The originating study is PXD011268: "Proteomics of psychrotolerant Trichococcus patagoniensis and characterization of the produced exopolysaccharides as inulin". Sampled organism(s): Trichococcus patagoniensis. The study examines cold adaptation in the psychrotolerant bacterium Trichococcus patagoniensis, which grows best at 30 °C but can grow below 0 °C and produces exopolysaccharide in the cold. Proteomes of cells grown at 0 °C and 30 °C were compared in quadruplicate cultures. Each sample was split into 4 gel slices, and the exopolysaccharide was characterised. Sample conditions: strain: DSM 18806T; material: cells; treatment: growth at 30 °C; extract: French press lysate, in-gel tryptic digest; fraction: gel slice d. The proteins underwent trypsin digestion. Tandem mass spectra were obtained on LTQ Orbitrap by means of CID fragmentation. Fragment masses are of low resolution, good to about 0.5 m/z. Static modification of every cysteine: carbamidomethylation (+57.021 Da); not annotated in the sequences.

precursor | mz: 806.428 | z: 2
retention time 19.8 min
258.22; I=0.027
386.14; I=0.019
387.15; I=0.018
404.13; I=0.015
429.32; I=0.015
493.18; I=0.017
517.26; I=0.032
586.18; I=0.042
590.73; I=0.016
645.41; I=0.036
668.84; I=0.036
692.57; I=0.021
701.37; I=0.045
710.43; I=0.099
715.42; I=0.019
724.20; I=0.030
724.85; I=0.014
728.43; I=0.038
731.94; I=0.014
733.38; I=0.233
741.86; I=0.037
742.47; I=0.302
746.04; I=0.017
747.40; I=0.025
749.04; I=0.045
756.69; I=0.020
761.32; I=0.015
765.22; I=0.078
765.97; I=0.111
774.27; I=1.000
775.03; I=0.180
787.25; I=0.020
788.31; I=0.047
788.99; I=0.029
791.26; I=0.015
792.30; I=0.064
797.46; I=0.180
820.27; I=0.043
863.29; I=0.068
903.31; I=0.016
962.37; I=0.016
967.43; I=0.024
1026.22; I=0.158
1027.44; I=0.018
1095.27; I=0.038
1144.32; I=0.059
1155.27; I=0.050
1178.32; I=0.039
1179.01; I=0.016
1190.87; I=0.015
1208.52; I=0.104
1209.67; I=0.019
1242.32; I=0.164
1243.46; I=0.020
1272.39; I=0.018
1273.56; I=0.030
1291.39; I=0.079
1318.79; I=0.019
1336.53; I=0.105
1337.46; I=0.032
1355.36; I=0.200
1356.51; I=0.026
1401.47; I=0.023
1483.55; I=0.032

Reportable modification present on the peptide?
Yes. Modification list: oxidation on M8.

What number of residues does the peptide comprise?
13 residues.

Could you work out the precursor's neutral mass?
Take the m/z, subtract 1.00728, multiply what remains by 2, and you get 1610.841 Da.

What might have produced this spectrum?
1) KKLSEYAM[+15.9949]QLQEK (0.99)

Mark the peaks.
{"774.27": "y6-H2O", "742.47": "y12++", "733.38": "b12++ or y12-H2O++", "1355.36": "y11", "797.46": "precursor-H2O++", "1242.32": "y10", "1026.22": "y8", "1336.53": "b11", "1208.52": "b10", "863.29": "y7", "1155.27": "y9", "749.04": "b6", "820.27": "b7", "586.18": "b5", "1095.27": "b9", "1483.55": "y12", "517.26": "y4", "1356.51": "y11 iso1", "967.43": "b8", "1243.46": "y10 iso1", "1209.67": "b10 iso1"}

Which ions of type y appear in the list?
y4, y7, y8, y9, y10, y11 and y12.

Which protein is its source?
Small ribosomal subunit protein uS4 (rpsD, A0A2T5IR70), residues 42 to 54.